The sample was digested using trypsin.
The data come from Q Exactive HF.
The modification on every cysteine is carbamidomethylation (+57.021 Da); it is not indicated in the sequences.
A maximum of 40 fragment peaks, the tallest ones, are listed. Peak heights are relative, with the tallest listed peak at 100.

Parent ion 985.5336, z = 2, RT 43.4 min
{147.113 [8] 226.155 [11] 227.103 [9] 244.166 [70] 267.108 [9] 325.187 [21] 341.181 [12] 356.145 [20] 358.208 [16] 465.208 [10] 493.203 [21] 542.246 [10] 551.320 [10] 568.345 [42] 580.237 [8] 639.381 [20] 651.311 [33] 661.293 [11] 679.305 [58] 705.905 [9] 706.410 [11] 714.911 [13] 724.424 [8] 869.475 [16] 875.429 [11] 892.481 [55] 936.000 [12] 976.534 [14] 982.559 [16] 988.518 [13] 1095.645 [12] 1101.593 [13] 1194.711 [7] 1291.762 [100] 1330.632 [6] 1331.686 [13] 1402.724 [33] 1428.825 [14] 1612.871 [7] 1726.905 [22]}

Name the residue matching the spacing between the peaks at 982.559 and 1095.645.
A difference of 113.086 is observed; it matches leucine or isoleucine (L/I), residue mass 113.084.

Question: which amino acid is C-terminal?
Lysine, symbol K.

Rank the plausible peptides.
VSPEEHPVLLTEAPLNPK
Assignment confidence: high

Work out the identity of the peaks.
| m/z | ion |
|---|---|
| 1291.762 | y12 |
| 244.166 | y2 |
| 679.305 | b6 |
| 892.481 | y16^2 |
| 568.345 | y5 |
| 651.311 | a6 |
| 1402.724 | b13 |
| 1726.905 | b16 |
| 325.187 | internal PLN |
| 493.203 | internal PEEH |
| 356.145 | internal PEE |
| 639.381 | y6 |
| 982.559 | y9 |
| 358.208 | y3 |
| 869.475 | y8 |
| 1428.825 | y13 |
| 976.534 | prec-H2O^2 |
| 1101.593 | b10 |
| 714.911 | y13^2 |
| 1331.686 | b12 |
| 988.518 | b9 |
| 1095.645 | y10 |
| 936.000 | y17^2 |
| 341.181 | y3-NH3 |
| 226.155 | y2-H2O |
| 661.293 | b6-H2O |
| 875.429 | b8 |
| 706.410 | y13-H2O^2 13C |
| 551.320 | y5-NH3 |
| 542.246 | b5 |
| 267.108 | internal EH |
| 227.103 | internal PE |
| 705.905 | y13-H2O^2 |
| 147.113 | y1 |
| 1612.871 | b15 |
| 1194.711 | y11 |

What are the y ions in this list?
y1, y2, y3, y5, y6, y8, y9, y10, y11, y12, y13, y16 and y17.

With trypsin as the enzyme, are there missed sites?
Zero.